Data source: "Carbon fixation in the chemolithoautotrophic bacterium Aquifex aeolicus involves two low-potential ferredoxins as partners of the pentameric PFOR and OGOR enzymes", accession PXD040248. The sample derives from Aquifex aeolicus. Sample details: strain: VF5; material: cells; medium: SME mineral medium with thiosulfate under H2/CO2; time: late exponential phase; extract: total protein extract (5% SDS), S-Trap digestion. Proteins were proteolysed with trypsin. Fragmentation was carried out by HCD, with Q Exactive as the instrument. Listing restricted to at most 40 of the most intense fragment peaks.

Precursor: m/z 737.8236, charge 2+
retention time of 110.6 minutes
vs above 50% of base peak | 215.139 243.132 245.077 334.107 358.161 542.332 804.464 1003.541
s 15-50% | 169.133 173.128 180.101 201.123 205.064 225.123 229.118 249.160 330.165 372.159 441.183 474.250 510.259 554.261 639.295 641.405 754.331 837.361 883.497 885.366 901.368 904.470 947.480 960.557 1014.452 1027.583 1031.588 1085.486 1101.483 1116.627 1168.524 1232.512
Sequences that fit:
1) ELMSLM[+15.9949]DEEAYK	85%
2) ELM[+15.9949]SLMDEEAYK	10%
Elemental formula: C62H99N13O24S2
Error: -2.8 ppm
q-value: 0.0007
Species: Aquifex aeolicus
Neutral mass: 1473.633 Da
Assigned peaks (first sequence): a2 at 215.139, b2 at 243.132, y9 at 1101.483, y6 at 754.331, y10 at 1232.512, y8 at 1014.452, y5 at 639.295, y7 at 901.368, b2-H2O at 225.123, y10-CH4SO at 1168.524, y4 at 510.259